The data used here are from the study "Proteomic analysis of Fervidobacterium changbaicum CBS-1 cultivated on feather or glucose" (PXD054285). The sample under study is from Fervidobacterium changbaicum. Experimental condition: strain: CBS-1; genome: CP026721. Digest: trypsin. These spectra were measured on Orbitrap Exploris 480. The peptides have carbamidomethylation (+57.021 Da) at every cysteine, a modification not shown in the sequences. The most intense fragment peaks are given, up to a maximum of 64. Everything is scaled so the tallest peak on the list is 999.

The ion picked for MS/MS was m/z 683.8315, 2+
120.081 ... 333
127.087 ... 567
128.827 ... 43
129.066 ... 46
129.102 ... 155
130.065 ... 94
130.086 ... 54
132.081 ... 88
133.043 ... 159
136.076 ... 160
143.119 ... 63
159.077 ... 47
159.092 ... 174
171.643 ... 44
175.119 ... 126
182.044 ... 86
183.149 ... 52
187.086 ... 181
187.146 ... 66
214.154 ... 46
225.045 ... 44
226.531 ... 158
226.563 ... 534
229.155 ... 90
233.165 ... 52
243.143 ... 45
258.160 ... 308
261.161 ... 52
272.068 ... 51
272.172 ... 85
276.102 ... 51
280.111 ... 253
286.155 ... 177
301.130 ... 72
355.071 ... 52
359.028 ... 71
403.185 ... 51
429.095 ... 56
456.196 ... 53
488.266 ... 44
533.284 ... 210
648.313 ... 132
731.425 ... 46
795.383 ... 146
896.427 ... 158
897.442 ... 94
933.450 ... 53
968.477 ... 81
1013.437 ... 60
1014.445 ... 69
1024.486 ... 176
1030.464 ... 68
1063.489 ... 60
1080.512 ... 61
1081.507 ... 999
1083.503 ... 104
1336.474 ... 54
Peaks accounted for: 175.119 -> y1 +R, 533.284 -> y4 +VCV, 648.313 -> y5 +D, 795.383 -> y6 +F, 896.427 -> y7 +T, 1024.486 -> y9 +GA, 1081.507 -> y10 +G, 286.155 -> b2 +VW, 933.450 -> b9, 1063.489 -> y10-H2O, 258.160 -> a2, 129.066 -> int GA, 301.130 -> int WGG, 120.081 -> immonium F, 133.043 -> immonium C(cam), 159.092 -> immonium W
Interpretation: VWGGATFDVCVR 0.99
Elemental formula: C61H91N17O17S
Neutral mass: 1365.648 Da
Cleavage: one end was not made by the enzyme
Residues the ladder does not order: V1-W2, G4-A5, C10-V11